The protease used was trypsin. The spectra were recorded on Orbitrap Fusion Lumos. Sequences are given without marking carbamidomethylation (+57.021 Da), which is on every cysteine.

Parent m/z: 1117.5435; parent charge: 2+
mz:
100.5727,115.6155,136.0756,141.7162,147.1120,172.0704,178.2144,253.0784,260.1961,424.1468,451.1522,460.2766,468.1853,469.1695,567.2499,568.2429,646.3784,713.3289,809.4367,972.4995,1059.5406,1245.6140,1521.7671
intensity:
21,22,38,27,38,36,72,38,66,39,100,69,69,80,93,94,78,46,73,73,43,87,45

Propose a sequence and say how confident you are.
EAGNNVQYIWSYYSVAELK
Est. probability: 0.99

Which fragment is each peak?
568.2429 -> b6-NH3, 567.2499 -> b6-H2O, 1245.6140 -> y10, 469.1695 -> b5-NH3, 646.3784 -> y6, 972.4995 -> y8, 809.4367 -> y7, 468.1853 -> b5-H2O, 460.2766 -> y4, 260.1961 -> y2, 713.3289 -> b7, 1521.7671 -> y12, 1059.5406 -> y9, 147.1120 -> y1, 136.0756 -> imm Y, 172.0704 -> internal GN